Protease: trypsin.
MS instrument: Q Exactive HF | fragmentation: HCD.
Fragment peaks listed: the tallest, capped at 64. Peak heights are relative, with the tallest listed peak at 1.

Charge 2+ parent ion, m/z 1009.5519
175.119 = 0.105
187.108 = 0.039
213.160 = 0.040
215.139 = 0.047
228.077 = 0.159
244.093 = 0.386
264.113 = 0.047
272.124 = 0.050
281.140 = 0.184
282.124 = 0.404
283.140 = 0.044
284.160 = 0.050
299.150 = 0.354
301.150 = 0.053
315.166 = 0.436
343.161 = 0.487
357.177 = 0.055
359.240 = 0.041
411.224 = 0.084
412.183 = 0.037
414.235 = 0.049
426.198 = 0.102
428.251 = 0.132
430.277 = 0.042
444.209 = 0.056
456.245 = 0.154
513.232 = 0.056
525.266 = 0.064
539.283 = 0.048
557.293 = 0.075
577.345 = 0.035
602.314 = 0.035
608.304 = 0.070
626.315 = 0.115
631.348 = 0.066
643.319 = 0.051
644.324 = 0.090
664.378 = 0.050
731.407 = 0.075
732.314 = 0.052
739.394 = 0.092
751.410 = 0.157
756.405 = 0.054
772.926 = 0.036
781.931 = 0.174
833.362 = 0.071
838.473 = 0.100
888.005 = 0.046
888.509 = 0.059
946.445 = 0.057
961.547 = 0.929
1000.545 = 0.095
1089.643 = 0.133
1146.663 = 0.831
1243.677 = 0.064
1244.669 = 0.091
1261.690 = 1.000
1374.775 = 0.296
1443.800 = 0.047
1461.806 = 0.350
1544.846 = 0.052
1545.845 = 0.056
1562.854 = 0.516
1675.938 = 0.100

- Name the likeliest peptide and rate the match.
  AGDVITSLN[+0.9840]GKPISSFAALR - confident

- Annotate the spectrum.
  y1 +R at 175.119; y3 +AL at 359.240; y4 +A at 430.277; y5 +F at 577.345; y6 +S at 664.378; y7 +S at 751.410; y9 +PI at 961.547; y10 +K at 1089.643; y11 +G at 1146.663; y12 +N[+0.9840] at 1261.690; y12²⁺ at 631.348; y13 +L at 1374.775; y14 +S at 1461.806; y14²⁺ at 731.407; y15 +T at 1562.854; y15²⁺ at 781.931; y16 +I at 1675.938; y16²⁺ at 838.473; y17²⁺ +V at 888.005; b3 +AGD at 244.093; b4 +V at 343.161; b5 +I at 456.245; b6 +T at 557.293; b7 +S at 644.324; y12-H2O at 1243.677; y12-NH3 at 1244.669; y14-H2O at 1443.800; y15-H2O at 1544.846; y15-H2O²⁺ at 772.926; b6-H2O at 539.283; b7-H2O at 626.315; b8-H2O at 739.394; a4 at 315.166; a5 at 428.251; precursor-H2O²⁺ at 1000.545; internal VI at 213.160; internal IT at 215.139; internal GDV at 272.124; internal N[+0.9840]GK at 301.150; internal LN[+0.9840]GK at 414.235; y17²⁺ isotope at 888.509; y15-H2O isotope at 1545.845

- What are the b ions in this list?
  b3, b4, b5, b6 and b7.